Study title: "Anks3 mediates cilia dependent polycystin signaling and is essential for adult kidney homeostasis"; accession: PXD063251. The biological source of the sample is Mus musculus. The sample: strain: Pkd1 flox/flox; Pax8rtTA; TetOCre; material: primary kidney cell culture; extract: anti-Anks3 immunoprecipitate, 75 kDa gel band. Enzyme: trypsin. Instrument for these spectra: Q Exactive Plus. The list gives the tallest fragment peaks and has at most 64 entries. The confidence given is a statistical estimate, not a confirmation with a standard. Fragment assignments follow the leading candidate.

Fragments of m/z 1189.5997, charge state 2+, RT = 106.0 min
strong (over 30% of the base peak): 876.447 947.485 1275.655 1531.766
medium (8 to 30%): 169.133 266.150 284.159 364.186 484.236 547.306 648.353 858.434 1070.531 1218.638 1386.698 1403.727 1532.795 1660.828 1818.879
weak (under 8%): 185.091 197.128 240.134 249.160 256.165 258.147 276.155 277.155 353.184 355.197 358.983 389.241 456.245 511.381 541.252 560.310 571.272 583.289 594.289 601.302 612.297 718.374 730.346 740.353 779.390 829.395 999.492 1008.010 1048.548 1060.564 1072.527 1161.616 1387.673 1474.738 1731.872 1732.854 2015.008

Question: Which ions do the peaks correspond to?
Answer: y8 at 876.45, y9 at 947.49, y13 at 1275.66, y16 at 1531.77, int(SPV) at 284.16, y14 at 1403.73, y17 at 1660.83, y6 at 648.35, int(PV-CO) at 169.13, y5 at 547.31, y19 at 1818.88, y8-H2O at 858.43, y12 at 1218.64, int(SPV-H2O) at 266.15, b3 at 364.19, int(PVSAE) at 484.24, y14-NH3 at 1386.70, y18 at 1731.87, y10 at 1060.56, b2 at 277.16, y21-NH3(2+) at 999.49, y15 at 1474.74, int(PVSA) at 355.20, a2 at 249.16, y21 at 2015.01, y2 at 276.16, y21(2+) at 1008.01, y3 at 389.24, b7 at 718.37, y11 at 1161.62, b5 at 560.31, y7 at 779.39, int(PV) at 197.13, int(SP) at 185.09, b8-H2O at 829.40, y2-H2O at 258.15, y12-NH3(2+) at 601.30

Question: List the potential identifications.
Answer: YLSPVSAEGAQGGTIAPMTGTIEK - confident, 99%

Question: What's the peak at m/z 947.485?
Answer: The ion y9 accounts for m/z 947.485: the last 9 residues (APMTGTIEK), charge 1+.

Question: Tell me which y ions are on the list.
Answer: y2, y3, y5, y6, y7, y8, y9, y10, y11, y12, y13, y14, y15, y16, y17, y18, y19 and y21.

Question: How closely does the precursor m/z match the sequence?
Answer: That is an error of +0.6 ppm, since the calculated m/z is 1189.5990.